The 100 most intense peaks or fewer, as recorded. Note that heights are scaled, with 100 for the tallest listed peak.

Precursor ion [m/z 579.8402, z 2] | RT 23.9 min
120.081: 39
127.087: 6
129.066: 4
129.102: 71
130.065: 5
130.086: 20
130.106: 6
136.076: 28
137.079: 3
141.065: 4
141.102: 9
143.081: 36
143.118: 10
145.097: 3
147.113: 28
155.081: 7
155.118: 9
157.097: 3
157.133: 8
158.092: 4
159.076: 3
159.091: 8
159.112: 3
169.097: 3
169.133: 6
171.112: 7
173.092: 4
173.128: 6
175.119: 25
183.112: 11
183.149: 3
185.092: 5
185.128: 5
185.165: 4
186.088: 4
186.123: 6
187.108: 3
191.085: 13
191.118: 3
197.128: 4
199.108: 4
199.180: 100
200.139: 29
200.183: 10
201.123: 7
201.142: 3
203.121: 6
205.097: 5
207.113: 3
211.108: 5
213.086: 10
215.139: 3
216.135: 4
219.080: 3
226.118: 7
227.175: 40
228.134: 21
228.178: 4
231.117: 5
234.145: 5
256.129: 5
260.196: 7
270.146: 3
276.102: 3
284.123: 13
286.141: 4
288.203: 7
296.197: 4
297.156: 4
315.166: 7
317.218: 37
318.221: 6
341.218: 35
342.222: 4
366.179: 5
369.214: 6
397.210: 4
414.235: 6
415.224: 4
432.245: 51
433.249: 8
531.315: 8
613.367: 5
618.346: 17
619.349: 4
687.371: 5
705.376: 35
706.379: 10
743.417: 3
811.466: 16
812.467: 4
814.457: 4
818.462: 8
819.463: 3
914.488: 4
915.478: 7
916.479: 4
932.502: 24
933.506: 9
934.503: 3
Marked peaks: y1 +K at 147.11, y2 +L at 260.20, y3 +G at 317.22, y4 +N(+0.98) at 432.25, y5 +V at 531.32, y6 +S at 618.35, y7 +S at 705.38, y8 +I at 818.46, y9 +N at 932.50, b2 +II at 227.18, b3 +N at 341.22, y1-H2O at 129.10, y1-NH3 at 130.09, y4-H2O at 414.24, y7-H2O at 687.37, y9-H2O at 914.49, y9-NH3 at 915.48, a2 at 199.18, int. GL-CO at 143.12, int. SV-CO at 159.11, int. SV-H2O at 169.10, int. GL at 171.11, int. IS-CO at 173.13, int. IS-H2O at 183.11, int. SV at 187.11, int. IN-CO at 200.14, int. IS at 201.12, int. IN at 228.13, int. N(+0.98)GL at 286.14, int. NIS-H2O at 297.16, int. NIS at 315.17, y1-H2O 13C at 130.11, a2 13C at 200.18, int. IN-CO 13C at 201.14, b2 13C at 228.18, y3 13C at 318.22, b3 13C at 342.22, y4 13C at 433.25, y6 13C at 619.35, y7 13C at 706.38, y8 13C at 819.46, y9-NH3 13C at 916.48, y9 13C at 933.51, y9 13C2 at 934.50
Rank 1: IINISSVN(+0.98)GLK (prob. 0.99)
Molecular formula: C51H91N13O17
Calculated monoisotopic mass: 1157.6656 Da
Share of listed intensity explained: 63%
Neutral mass: 1157.666 Da

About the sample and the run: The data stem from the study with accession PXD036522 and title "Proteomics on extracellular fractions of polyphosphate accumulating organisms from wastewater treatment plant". Conditions of this sample: organism: polyphosphate accumulating organism enrichment (Ca. Accumulibacter, Dechloromonas); material: extracellular polymeric substances of enrichment biomass; treatment: 13C-acetate labelling; medium: mineral medium with acetate and yeast extract; setting: anaerobic-aerobic sequencing batch reactor, end of aerobic phase; extract: alkaline EPS extraction (0.1 M NaOH, 80 °C). Cleavage enzyme: trypsin. Setup: Q Exactive, HCD.